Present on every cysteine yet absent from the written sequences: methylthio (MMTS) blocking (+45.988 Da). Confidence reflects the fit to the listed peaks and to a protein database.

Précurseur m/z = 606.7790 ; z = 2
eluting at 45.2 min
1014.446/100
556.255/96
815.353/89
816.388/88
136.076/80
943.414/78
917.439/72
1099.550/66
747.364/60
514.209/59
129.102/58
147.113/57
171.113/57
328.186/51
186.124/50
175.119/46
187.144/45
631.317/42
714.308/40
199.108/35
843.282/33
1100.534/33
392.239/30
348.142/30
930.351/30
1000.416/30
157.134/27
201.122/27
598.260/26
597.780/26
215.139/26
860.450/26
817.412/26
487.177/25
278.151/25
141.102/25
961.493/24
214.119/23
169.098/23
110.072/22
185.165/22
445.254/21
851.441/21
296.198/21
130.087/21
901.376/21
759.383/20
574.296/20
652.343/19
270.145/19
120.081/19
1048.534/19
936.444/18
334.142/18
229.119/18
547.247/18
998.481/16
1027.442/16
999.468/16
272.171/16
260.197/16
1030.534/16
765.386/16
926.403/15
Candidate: TPAQTNIYCR
P(correct): 99%
Modifications: only the fixed ones; Mass error: +0.6 ppm; Intensity explained: 33%; Bonds covered: 7 of 9; Species: Rattus norvegicus
Peak identities:
y_8 1014.446
y_9++ 556.255
y_6 815.353
immonium Y 136.076
y_7 943.414
a_2 171.113
y_1 175.119
y_5 714.308
b_2 199.108
prec-NH3++ 598.260
prec-H2O++ 597.780
y_3 487.177
b_3 270.145
y_9-H2O++ 547.247

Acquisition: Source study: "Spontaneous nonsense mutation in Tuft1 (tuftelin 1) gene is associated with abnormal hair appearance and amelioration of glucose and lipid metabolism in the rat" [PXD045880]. Source organism: Rattus norvegicus. The sample: strain: BXH6 recombinant inbred; material: liver; genotype: wild type. The proteins were cleaved with trypsin. Peptides were fragmented with HCD and the spectra were recorded on Orbitrap Exploris 480.